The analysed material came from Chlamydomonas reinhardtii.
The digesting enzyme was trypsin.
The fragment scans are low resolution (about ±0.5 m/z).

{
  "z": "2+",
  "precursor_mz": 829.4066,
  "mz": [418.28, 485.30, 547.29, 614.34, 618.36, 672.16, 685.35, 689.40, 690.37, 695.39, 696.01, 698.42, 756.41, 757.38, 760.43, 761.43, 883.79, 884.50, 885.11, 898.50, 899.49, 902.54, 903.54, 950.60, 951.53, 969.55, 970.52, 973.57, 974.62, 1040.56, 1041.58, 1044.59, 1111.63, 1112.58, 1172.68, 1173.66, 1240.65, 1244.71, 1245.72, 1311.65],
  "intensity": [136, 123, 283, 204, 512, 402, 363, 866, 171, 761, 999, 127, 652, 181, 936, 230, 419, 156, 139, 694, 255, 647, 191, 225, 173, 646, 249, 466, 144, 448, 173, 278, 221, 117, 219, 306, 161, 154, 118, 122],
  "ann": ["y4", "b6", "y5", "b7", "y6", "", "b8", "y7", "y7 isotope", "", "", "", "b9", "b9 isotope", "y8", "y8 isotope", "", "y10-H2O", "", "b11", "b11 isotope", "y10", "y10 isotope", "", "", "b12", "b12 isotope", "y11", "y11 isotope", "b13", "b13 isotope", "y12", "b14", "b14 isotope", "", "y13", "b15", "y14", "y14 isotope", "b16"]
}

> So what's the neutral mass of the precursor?
Taking the proton mass 1.00728 off the m/z and then multiplying by 2 gives 1656.799 Da.

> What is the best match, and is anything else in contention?
1. AAAAEAEAAAAAAAEAEAK, probability 0.99

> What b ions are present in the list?
b6, b7, b8, b9, b11, b12, b13, b14, b15 and b16.

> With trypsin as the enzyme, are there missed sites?
None present.

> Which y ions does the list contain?
y4, y5, y6, y7, y8, y10, y11, y12, y13 and y14.

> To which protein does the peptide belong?
NAD(P)-binding domain-containing protein (CHLRE_06g269050v5, A0A2K3DN68), residues 547 to 565.